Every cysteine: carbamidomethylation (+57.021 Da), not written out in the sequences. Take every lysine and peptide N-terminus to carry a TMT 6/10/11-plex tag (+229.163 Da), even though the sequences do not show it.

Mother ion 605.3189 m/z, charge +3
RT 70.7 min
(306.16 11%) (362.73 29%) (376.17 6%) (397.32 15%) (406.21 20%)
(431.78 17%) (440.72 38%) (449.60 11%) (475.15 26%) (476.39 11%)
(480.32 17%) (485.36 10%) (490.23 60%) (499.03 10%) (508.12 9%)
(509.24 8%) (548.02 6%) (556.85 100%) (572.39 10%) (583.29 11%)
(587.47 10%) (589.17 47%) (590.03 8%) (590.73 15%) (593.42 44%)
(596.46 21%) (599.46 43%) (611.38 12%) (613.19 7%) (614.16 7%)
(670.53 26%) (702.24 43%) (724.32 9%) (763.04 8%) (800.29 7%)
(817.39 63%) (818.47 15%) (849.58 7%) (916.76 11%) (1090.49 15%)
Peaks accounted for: y4 = 475.15, y5 +N = 589.17, y6 +L = 702.24, y7 +D = 817.39, y10 +SSV = 1090.49, b2 +LH = 480.32, b3 +M = 611.38, b3++ = 306.16, b4 +L = 724.32, b4++ = 362.73, b5++ +S = 406.21, b8++ +SVD = 556.85, b9++ +L = 613.19, b10++ +N = 670.53, b12++ +GQ = 763.04, y7-NH3 = 800.29, b7-H2O++ = 490.23, b8-H2O++ = 548.02, a3 = 583.29, b3-H2O or y11-H2O++ = 593.42, prec-H2O+++ = 599.46, y5 M+1 = 590.03, y7 M+1 = 818.47
Match: LHMLSSVDLNGQDR (0.99)
Molecular formula: C73[13C]4H129N22[15N]O25S
Order not fixed by the main ion series: L1-H2, S6-V7, G11-Q12, D13-R14

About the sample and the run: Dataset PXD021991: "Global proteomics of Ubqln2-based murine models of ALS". The study covers Homo sapiens and Mus musculus. Conditions of this sample: material: hippocampus; tmt channels: Ubqln2 knockout and wild type littermates mixed; method: TMT10-plex SPS-MS3, Orbitrap Fusion; fraction: 2. Proteolytic enzyme: trypsin. Tandem mass spectra were obtained by CID. Fragment m/z values are accurate only to about 0.5.